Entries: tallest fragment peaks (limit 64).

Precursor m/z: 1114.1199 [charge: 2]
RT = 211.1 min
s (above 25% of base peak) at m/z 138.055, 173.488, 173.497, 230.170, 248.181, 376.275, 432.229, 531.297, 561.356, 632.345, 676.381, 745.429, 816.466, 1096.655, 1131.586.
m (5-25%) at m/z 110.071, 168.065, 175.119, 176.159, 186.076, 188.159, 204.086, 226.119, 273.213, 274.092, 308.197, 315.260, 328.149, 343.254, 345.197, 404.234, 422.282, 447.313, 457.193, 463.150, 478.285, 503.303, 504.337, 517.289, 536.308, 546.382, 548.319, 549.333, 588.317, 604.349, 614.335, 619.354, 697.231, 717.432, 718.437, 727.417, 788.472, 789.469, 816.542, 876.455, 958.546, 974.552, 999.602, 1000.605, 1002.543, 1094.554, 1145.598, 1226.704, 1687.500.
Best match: [+229.1629]-DSVTLAWEPPLIDGGAK[+229.1629] [0.99]
Modified residues: a TMT 6/10/11-plex tag on the N-terminus and a TMT 6/10/11-plex tag on K17; Chemical formula: C96[13C]8H165N21[15N]2O30; Intensity explained: 64%; Bonds covered: 15 of 16; Order not shown by the fragments: P10-L11
Assigned peaks:
| m/z | ion |
|---|---|
| 376.275 | y1 +K[+229.1629] |
| 447.313 | y2 +A |
| 504.337 | y3 +G |
| 561.356 | y4 +G |
| 676.381 | y5 +D |
| 789.469 | y6 +I |
| 999.602 | y8 +PL |
| 1096.655 | y9 +P |
| 345.197 | b1 +[+229.1629]-D |
| 432.229 | b2 +S |
| 531.297 | b3 +V |
| 632.345 | b4 +T |
| 745.429 | b5 +L |
| 816.466 | b6 +A |
| 1002.543 | b7 +W |
| 1131.586 | b8 +E |
| 604.349 | y10-H2O²⁺ |
| 614.335 | b4-H2O |
| 727.417 | b5-H2O |
| 404.234 | a2 |
| 503.303 | a3 |
| 717.432 | a5 |
| 788.472 | a6 |
| 974.552 | a7 |
| 308.197 | internal PPL |
| 536.308 | internal PPLID |
| 230.170 | cleaved tag |

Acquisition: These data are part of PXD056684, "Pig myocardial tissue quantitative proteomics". Taxon: Sus scrofa domesticus. Sample details: strain: Large White; material: myocardial tissue. Peptides were produced with trypsin as the protease. Which instrument and fragmentation? Orbitrap Fusion and HCD.